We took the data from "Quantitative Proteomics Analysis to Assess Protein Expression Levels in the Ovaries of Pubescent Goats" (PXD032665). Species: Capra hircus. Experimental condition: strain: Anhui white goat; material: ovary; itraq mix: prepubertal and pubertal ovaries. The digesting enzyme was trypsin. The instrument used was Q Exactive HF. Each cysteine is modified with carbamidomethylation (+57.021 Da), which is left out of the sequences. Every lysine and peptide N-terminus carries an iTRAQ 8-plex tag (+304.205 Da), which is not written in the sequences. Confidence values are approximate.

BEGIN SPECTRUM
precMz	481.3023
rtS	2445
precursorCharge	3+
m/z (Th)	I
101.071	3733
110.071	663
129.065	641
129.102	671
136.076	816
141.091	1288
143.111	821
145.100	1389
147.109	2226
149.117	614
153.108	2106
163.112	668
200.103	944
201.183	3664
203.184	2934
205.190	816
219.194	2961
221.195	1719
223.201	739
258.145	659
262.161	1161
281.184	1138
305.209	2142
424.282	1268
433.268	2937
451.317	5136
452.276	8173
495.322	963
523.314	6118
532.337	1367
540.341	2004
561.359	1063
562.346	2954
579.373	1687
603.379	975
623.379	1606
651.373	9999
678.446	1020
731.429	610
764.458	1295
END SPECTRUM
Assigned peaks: 451.317 is y1 +K, 579.373 is y2 +Q, 678.446 is y3 +V, 452.276 is b1 +F, 523.314 is b2 +A, 651.373 is b3 +Q, 764.458 is b4 +I, 561.359 is y2-H2O, 562.346 is y2-NH3, 424.282 is a1, 495.322 is a2, 623.379 is a3, 200.103 is AQ internal, 101.071 is Imm-Q, 305.209 is intact tag
Potential peptides:
1. FAQIVQK: 99%
Formula: C53[13C]14H112N16[15N]2O16 | Calculated monoisotopic mass: 1440.8914 Da | Order not shown by the fragments: none